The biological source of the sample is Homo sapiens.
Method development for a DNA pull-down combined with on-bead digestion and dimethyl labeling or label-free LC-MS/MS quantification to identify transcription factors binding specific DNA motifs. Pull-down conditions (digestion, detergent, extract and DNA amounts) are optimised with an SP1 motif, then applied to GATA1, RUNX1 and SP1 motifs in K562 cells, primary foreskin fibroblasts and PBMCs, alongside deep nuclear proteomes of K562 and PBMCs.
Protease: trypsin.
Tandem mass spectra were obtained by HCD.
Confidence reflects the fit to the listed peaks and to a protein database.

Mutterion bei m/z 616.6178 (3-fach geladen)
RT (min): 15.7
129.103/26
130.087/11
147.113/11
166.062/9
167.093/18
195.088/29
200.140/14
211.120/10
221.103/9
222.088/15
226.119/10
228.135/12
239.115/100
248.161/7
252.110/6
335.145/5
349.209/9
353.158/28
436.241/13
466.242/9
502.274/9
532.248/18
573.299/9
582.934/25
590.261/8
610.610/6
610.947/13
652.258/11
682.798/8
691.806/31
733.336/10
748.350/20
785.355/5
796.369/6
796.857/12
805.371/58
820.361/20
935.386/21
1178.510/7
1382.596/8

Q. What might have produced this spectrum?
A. THNIGFDKDSC(+57.02)HSTTK (prob. 0.99)

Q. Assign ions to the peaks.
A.
147.113 y1
248.161 y2
349.209 y3
436.241 y4
573.299 y5
733.336 y6
820.361 y7
935.386 y8
532.248 y9 2+
1178.510 y10
1382.596 y12
691.806 y12 2+
748.350 y13 2+
805.371 y14 2+
582.934 y15 3+
239.115 b2
353.158 b3
466.242 b4
785.355 b7
129.103 y1-H2O
130.087 y1-NH3
682.798 y12-H2O 2+
796.369 y14-H2O 2+
796.857 y14-NH3 2+
221.103 b2-H2O
335.145 b3-H2O
211.120 a2
610.610 precursor-H2O 3+
610.947 precursor-NH3 3+
200.140 internal NI-CO
228.135 internal NI
252.110 internal HN